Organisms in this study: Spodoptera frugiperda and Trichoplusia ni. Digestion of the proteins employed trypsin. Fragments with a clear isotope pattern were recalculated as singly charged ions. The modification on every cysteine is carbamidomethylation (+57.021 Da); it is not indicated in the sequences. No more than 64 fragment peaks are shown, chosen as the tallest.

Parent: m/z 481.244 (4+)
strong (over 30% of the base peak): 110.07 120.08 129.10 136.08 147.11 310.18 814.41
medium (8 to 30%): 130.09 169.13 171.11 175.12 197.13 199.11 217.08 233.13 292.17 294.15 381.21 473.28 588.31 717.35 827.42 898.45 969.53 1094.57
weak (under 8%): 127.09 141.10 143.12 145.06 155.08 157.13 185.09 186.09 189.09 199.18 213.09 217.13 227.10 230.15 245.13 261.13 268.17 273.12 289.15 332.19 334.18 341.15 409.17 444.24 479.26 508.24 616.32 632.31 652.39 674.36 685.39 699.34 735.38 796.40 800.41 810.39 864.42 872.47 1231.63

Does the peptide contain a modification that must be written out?
Yes. Present: oxidation on M1.

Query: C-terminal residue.
Lysine (K).

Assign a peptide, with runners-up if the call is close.
  M[+15.9949]LTSELHPVAPNHFGQK (very strong)

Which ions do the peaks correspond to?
{"147.11": "y1", "332.19": "y3", "479.26": "y4", "616.32": "y5", "827.42": "y7", "898.45": "y8", "1094.57": "y10", "1231.63": "y11", "261.13": "b2", "129.10": "y1-H2O", "130.09": "y1-NH3", "197.13": "b2-CH4SO", "233.13": "a2", "334.18": "a3", "268.17": "internal PVA", "110.07": "immonium H", "120.08": "immonium F"}